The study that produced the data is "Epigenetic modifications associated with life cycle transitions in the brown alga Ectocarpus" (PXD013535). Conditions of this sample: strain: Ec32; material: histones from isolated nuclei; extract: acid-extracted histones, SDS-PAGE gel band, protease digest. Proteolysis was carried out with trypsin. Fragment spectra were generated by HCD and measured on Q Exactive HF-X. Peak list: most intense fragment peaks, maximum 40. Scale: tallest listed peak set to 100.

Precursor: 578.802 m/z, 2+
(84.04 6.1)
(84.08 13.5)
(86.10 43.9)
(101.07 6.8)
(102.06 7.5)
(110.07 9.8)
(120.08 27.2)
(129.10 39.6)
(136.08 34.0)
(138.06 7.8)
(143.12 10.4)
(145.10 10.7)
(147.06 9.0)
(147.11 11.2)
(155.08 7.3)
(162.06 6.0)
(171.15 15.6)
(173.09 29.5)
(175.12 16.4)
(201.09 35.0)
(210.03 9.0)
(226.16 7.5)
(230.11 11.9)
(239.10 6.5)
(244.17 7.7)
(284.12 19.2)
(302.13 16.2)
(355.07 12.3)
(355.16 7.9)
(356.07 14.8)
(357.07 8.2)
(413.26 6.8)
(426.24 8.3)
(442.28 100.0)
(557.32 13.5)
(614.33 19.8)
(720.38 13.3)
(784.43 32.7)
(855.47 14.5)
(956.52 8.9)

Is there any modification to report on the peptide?
No modification to report.

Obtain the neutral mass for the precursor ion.
The neutral mass is 1155.589 Da, from (m/z − 1.00728) × 2.

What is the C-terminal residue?
Arginine, R.

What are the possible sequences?
AETAGLGDPGLR
Match confidence: very high, 99%

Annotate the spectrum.
y4 442.28
immonium L/I 86.10
b2 201.09
y8 784.43
a2 173.09
y6 614.33
b3-H2O 284.12
y1 175.12
b3 302.13
y9 855.47
int(TAG) 230.11
y10 956.52
b4-H2O 355.16
immonium E 102.06
int(PG) 155.08
immonium E-H2O 84.04

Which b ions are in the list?
b2 and b3.

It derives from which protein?
glutamate--tRNA ligase (GLURS, D7FN57), residues 801 to 812.

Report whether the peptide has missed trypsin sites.
Missed sites: 0.

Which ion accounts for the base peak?
The ion y4 accounts for m/z 442.28: the last 4 residues (PGLR), charge 1+.